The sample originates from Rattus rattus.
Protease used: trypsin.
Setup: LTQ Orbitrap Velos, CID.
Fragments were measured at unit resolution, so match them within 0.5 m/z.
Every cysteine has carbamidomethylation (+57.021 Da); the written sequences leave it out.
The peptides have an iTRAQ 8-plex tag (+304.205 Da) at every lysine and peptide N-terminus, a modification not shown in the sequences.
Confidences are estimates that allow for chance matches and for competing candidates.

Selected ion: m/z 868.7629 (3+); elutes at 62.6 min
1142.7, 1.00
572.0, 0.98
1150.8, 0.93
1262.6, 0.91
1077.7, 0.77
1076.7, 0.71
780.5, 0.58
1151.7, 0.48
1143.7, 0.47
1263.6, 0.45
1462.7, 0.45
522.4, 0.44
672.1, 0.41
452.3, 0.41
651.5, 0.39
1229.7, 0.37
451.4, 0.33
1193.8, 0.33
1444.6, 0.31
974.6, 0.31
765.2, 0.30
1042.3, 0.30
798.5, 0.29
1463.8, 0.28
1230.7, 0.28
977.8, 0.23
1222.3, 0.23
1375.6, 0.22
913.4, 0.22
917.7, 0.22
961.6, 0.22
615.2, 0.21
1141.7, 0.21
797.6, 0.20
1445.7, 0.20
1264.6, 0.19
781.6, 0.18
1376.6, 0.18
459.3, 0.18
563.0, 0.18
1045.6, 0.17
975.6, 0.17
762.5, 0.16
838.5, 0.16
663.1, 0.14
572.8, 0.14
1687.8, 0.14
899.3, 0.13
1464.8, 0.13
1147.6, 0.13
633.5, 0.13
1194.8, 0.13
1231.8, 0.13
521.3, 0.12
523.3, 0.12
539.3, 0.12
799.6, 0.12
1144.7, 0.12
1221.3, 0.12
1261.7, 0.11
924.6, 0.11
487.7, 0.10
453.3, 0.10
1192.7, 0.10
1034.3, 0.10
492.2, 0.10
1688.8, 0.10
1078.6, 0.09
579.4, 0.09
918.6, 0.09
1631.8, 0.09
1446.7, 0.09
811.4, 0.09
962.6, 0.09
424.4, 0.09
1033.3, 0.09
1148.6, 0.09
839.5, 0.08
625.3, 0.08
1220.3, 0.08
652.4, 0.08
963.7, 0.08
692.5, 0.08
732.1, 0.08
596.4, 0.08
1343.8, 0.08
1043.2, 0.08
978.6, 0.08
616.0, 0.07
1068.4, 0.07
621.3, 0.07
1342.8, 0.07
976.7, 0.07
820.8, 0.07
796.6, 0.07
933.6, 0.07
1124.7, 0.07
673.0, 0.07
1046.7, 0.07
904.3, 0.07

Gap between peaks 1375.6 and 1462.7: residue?
The interval measures 87.1 and matches serine (S), residue mass 87.0.

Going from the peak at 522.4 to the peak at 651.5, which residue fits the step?
The observed gap, 129.1, agrees with the residue mass of glutamate (E), 129.0.

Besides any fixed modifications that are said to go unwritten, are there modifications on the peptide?
Yep: oxidation on W4.

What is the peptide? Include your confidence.
FSGW[+15.9949]YDADLSPAGHEEAK
Match probability: 90%

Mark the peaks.
1142.7 (y8), 572.0 (y8^2+), 1262.6 (b8), 1077.7 (b17^2+), 1076.7 (b6), 780.5 (y4), 1143.7 (y8 isotope), 1263.6 (b8 isotope), 1462.7 (b10), 522.4 (y2), 672.1 (y10^2+), 452.3 (b1), 651.5 (y3), 1229.7 (y9), 451.4 (y1), 974.6 (y6), 765.2 (y12^2+), 1042.3 (b16^2+), 798.5 (b4), 1463.8 (b10 isotope), 1230.7 (y9 isotope), 977.8 (b15^2+), 1375.6 (b9), 917.7 (y5), 961.6 (b5), 615.2 (y9^2+), 781.6 (y4 isotope), 1376.6 (b9 isotope), 459.3 (y5^2+), 1045.6 (y7), 975.6 (y6 isotope), 762.5 (y4-18), 663.1 (y10-18^2+), 1687.8 (b13), 1147.6 (b7), 633.5 (y3-18), 521.3 (b2-18), 523.3 (y2 isotope), 539.3 (b2), 799.6 (b4 isotope), 453.3 (b1 isotope), 1688.8 (b13 isotope), 918.6 (y5 isotope), 962.6 (b5 isotope), 424.4 (a1), 1148.6 (b7 isotope), 652.4 (y3 isotope), 732.1 (b10^2+), 596.4 (b3), 1342.8 (y10), 933.6 (a5), 1124.7 (y8-18), 1046.7 (y7 isotope)

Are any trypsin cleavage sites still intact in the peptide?
There are none.

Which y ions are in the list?
y1, y2, y3, y4, y5, y6, y7, y8, y9, y10 and y12.